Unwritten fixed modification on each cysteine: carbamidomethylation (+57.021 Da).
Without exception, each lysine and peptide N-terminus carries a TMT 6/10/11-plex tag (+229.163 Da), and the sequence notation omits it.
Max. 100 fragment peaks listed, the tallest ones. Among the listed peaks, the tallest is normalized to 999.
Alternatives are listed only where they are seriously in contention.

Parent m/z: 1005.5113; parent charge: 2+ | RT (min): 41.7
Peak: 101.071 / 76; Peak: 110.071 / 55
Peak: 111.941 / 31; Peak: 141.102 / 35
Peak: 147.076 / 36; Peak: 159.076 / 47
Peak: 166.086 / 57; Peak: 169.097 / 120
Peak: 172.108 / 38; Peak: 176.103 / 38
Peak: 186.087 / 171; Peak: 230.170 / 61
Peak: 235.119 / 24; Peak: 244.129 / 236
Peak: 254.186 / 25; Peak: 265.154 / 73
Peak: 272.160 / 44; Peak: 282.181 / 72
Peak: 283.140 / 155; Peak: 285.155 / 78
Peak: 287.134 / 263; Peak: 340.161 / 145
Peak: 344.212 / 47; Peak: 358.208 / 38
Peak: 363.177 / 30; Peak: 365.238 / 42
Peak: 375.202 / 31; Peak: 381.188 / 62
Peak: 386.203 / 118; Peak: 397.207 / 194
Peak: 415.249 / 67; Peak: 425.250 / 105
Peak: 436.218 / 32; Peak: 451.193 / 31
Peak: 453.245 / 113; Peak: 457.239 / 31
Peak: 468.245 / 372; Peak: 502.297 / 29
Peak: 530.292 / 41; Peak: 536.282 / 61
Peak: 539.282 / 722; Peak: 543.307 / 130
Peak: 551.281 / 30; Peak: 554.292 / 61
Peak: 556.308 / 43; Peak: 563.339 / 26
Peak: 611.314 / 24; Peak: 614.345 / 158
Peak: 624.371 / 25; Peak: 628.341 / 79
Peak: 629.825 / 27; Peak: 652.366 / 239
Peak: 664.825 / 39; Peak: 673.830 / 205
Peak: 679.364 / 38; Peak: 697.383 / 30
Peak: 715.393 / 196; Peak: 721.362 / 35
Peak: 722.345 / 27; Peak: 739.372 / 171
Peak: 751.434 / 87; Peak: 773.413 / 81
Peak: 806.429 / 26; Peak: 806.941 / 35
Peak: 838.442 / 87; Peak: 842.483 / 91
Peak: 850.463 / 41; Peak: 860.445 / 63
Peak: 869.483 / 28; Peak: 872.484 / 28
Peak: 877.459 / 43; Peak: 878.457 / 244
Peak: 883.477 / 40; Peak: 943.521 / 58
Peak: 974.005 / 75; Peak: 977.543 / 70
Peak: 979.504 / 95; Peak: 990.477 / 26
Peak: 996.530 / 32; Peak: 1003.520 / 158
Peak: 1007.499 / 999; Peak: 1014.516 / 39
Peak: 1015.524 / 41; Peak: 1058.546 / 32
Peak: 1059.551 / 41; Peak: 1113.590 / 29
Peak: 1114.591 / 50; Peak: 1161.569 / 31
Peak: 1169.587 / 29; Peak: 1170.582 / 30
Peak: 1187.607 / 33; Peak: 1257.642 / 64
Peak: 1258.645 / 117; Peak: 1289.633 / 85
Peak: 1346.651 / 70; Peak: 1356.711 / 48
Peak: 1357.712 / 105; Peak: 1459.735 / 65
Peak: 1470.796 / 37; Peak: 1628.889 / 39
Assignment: NAQATYEPGQGITGQVF (confidence 99%)
Modified residues: only the fixed ones | Elemental formula: C86[13C]4H137N22[15N]O29 | Error: +1.2 ppm | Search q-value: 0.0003 | From protein: GAF domain-containing protein (DQK91_13385, A0A6P1ZES4) | Species: Oceanidesulfovibrio marinus | Cleavage: one end was not made by the enzyme | Order not fixed by the main ion series: P8-G9, T13-Q15
Annotated peaks: 101.071 [immonium Q]; 166.086 [y(1)]; 230.170 [intact tag]; 265.154 [y(2)]; 272.160 [internal-GIT]; 283.140 [internal-PGQ]; 285.155 [internal-GQV]; 287.134 [internal-TGQ]; 340.161 [internal-PGQG]; 344.212 [b(1)]; 375.202 [y(3)-H2O]; 386.203 [internal-TGQV]; 415.249 [b(2)]; 453.245 [internal-PGQGI]; 543.307 [b(3)]; 551.281 [y(5)]; 554.292 [internal-PGQGIT]; 614.345 [b(4)]; 697.383 [b(5)-H2O]; 715.393 [b(5)]; 850.463 [a(6)]; 860.445 [b(6)-H2O]; 878.457 [b(6)]; 979.504 [a(7)]; 990.477 [b(7)-NH3]; 1003.520 [y(10)]; 1007.499 [b(7)]; 1161.569 [b(9)]; 1289.633 [b(10)]; 1346.651 [b(11)]; 1459.735 [b(12)]

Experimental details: The sample derives from Oceanidesulfovibrio marinus. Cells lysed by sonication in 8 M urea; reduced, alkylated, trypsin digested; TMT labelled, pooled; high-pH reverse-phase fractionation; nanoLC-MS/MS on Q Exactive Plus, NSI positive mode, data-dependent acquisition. Conditions of this sample: run type: fraction series; strain: CS1; material: cells. Protease used: trypsin. Acquired on Q Exactive Plus with HCD.